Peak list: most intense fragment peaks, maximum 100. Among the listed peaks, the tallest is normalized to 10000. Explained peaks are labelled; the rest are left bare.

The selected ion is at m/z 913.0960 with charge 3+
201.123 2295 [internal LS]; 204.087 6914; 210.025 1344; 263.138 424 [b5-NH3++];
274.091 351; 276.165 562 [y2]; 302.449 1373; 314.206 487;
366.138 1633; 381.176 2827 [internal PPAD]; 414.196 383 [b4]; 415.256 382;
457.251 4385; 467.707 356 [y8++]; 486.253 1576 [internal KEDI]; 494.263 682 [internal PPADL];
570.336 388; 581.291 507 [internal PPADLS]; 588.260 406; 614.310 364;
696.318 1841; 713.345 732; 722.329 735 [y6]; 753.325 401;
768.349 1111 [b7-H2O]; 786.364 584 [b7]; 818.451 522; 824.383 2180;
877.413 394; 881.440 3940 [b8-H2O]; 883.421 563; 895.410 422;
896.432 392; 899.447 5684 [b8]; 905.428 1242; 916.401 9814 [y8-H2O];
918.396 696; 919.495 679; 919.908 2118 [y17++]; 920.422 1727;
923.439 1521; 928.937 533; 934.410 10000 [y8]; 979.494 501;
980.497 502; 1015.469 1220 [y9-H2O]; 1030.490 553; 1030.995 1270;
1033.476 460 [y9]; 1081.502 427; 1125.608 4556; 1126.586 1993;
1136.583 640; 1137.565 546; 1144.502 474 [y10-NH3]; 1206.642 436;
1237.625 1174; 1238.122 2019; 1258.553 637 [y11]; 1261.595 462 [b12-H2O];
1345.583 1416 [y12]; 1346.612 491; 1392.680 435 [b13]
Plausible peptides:
#1 EGVQKEDIPPADLSD[-18.0106]QVPDTESETR (prob. 0.35)

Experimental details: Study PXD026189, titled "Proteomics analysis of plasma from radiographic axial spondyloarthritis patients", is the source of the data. Sample species: Homo sapiens. The sample: material: depleted plasma; time: baseline; treatment: none (pre-treatment); clinical group: axial spondyloarthritis, non-responder. The digest was prepared with trypsin. Spectra from Q Exactive HF.